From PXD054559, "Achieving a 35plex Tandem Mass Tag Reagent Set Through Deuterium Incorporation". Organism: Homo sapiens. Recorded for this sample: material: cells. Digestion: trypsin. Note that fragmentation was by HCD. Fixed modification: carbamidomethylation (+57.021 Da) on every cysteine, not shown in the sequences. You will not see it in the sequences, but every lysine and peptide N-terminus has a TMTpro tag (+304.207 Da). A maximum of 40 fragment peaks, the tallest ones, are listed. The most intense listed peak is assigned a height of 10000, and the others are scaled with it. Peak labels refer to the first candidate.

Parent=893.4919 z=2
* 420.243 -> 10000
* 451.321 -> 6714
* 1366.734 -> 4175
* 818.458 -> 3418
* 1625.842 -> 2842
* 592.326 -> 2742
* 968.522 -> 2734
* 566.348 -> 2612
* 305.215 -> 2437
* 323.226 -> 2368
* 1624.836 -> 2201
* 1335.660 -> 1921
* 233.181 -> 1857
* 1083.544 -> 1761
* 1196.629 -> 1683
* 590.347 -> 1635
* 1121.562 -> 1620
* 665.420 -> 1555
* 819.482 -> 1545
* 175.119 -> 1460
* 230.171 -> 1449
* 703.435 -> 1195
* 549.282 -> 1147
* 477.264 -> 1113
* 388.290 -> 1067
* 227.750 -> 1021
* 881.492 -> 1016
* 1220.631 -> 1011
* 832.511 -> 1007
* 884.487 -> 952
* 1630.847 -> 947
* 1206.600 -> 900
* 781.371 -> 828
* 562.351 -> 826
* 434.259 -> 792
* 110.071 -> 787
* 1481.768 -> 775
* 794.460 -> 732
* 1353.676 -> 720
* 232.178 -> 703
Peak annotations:
- y1, 451.321
- y2, 566.348
- y3, 665.420
- y4, 794.460
- y5, 881.492
- y6, 968.522
- y7, 1083.544
- y8, 1196.629
- y10, 1366.734
- b1, 420.243
- b2, 477.264
- b3, 590.347
- b4, 703.435
- b5, 818.458
- b8, 1121.562
- b9, 1220.631
- b10, 1335.660
- a3, 562.351
- parent-H2O++, 884.487
- tag ion, 305.215
Rank 1: N(+0.98)GILDSSEVDK
P(correct): 0.99
Other candidates: n/a
Modifications: deamidation on N1
Theoretical neutral mass: 1784.9653 Da
Mass error: +2.2 ppm
Backbone bonds with an ion: 10 of 10
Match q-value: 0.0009
Protein: Diacylglycerol kinase alpha (DGKA, P23743)
Order taken from the database: none